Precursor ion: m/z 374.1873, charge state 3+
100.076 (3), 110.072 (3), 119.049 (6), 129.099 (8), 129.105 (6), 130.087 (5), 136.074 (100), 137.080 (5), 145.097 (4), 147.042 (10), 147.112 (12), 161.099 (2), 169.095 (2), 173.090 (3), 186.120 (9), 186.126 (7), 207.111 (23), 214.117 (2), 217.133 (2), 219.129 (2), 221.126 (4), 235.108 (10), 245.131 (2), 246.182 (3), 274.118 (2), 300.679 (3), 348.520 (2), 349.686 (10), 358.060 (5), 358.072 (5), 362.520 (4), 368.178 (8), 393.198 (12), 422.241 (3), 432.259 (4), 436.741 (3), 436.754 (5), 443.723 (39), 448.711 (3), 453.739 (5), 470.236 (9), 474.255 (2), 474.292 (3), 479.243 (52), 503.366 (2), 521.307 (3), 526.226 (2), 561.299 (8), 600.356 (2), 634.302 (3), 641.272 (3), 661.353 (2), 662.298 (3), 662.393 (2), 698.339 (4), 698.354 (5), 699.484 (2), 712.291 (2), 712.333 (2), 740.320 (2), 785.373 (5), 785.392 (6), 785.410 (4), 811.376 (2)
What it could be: {"YATSHEWVK": "very high, 99%"}
Formula: C52H73N13O15
Monoisotopic mass: 1119.5349 Da
Precursor error: +4.6 ppm
Explained intensity: 69%
Cleavages seen: 8 of 8
Observed mass: 1119.540 Da
Residues the ladder does not order: none
Peak identities: 147.112: y1; 246.182: y2; 432.259: y3; 561.299: y4; 698.354: y5; 349.686: y5++; 785.392: y6; 393.198: y6++; 443.723: y7++; 479.243: y8++; 235.108: b2; 129.099: y1-H2O; 130.087: y1-NH3; 470.236: y8-H2O++; 207.111: a2; 368.178: prec-H2O+++; 145.097: int. AT-CO; 173.090: int. AT; 110.072: imm H; 136.074: imm Y; 137.080: imm Y iso1

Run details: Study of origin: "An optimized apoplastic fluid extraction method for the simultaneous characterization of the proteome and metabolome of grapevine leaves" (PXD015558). Taxonomy: Vitis vinifera. The study optimises a vacuum-infiltration-centrifugation method to extract apoplastic fluid from grapevine leaves for simultaneous proteome and metabolome profiling. Two cultivars, Trincadeira and Regent, were sampled from clonal plants. Proteins were fractionated by 1D gel and digested in-gel. Sample details: material: leaf apoplastic fluid; extract: apoplastic proteins, methanol/ammonium acetate precipitated, in-gel trypsin digest. Digested with trypsin. Data acquired on TripleTOF 6600.